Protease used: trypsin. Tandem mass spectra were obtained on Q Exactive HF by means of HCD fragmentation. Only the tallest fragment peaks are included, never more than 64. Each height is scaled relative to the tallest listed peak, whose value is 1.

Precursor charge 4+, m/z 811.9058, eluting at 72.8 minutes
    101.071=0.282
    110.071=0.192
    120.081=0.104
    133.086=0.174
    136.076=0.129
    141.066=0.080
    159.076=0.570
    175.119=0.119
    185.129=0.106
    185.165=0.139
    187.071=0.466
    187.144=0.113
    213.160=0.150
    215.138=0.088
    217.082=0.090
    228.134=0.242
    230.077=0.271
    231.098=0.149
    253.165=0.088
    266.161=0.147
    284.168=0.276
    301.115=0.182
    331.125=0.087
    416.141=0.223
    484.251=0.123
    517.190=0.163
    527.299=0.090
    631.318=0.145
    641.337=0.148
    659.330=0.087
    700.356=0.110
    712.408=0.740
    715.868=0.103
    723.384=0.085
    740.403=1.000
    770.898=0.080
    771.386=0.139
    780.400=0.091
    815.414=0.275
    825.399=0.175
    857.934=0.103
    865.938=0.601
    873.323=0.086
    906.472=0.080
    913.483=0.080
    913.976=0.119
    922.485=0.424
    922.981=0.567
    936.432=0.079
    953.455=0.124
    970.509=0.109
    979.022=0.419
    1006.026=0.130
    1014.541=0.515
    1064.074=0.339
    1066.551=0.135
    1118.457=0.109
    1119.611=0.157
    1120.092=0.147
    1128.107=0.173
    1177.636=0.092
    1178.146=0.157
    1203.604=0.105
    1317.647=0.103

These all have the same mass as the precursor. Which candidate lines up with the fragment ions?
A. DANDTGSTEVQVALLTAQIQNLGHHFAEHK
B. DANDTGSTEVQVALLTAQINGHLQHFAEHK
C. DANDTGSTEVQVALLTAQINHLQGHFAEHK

C.

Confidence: confident
Assigned peaks:
Imm-Q	101.071
Imm-H	110.071
Imm-F	120.081
a2	159.076
int. AL	185.129
b2	187.071
int. LT-CO	187.144
int. LT	215.138
int. DT	217.082
int. VQ	228.134
int. ND	230.077
int. TE	231.098
y2-H2O	266.161
y2	284.168
b3	301.115
int. NDT	331.125
b4	416.141
y4	484.251
b5	517.190
y5	631.318
y11²⁺	659.330
y12²⁺	715.868
y13-H2O²⁺	770.898
y13-NH3²⁺	771.386
y14²⁺	815.414
y7	825.399
y15²⁺	865.938
b9-H2O	873.323
y16-H2O²⁺	913.483
y16-NH3²⁺	913.976
y16²⁺	922.485
y16²⁺+i	922.981
y8-NH3	936.432
y8	953.455
y17-NH3²⁺	970.509
y17²⁺	979.022
y18-NH3²⁺	1006.026
y18²⁺	1014.541
y19²⁺	1064.074
y9	1066.551
b11	1118.457
y20²⁺	1128.107
y21²⁺	1177.636
y21²⁺+i	1178.146
y10	1203.604
y11	1317.647